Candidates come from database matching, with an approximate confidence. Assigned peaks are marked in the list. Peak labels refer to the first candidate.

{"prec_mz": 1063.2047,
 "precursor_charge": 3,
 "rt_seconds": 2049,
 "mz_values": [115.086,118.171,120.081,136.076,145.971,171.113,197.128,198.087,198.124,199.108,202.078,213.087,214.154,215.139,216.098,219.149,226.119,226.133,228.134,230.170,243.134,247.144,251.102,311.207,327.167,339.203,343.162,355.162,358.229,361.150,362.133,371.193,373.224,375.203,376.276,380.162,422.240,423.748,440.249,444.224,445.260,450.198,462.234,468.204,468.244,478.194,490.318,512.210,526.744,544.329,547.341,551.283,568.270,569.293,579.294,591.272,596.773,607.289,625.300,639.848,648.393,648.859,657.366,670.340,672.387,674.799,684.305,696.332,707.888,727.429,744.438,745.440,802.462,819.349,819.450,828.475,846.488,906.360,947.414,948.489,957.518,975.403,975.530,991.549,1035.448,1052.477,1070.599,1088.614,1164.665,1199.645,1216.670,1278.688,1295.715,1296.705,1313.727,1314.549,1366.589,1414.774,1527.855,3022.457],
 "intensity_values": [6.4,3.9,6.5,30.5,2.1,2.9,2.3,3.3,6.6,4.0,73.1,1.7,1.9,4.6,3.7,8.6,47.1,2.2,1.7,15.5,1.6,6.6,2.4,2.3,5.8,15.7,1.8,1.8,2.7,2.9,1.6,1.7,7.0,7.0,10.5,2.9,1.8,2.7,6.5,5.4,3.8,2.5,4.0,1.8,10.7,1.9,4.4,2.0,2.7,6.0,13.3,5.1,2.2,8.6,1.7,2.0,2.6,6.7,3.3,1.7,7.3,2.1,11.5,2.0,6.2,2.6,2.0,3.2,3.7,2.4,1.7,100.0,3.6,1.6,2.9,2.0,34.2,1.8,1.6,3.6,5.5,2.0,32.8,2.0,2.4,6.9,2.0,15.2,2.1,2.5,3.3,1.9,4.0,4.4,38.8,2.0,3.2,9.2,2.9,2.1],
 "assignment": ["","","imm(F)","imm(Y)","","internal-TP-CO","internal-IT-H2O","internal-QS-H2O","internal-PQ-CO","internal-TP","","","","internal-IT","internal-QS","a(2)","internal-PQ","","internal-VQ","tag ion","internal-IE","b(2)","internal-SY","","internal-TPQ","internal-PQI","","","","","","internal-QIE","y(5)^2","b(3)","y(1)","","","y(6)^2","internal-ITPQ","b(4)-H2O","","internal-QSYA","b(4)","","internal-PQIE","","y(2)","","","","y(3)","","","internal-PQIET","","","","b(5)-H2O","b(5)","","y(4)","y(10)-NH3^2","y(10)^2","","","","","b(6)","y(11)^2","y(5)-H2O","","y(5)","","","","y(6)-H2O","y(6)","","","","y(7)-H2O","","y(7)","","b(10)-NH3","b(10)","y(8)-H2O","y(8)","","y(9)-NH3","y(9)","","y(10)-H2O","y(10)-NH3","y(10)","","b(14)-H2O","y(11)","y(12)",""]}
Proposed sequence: FVQSYAGNNATGSSYLITPQIETPTGNK(+229.16) (confidence 99%)
Mods: a TMT 6/10/11-plex tag on K28 | Chemical formula: C138[13C]4H220N35[15N]O47 | Precursor error: -3.6 ppm | Bonds covered: 18 of 27 | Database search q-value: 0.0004 | From protein: T9SS type A sorting domain-containing protein (EU348_08875, A0A411DLN2) | Residues: 70-97 | Residues whose order the peaks leave open: F1-V2, G7-A10, T11-L16

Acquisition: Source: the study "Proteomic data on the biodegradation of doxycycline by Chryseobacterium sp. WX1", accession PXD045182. Sample species: Chryseobacterium sp. P567. Digestion protease: trypsin. Instrument: Orbitrap Exploris 480; fragmentation: HCD.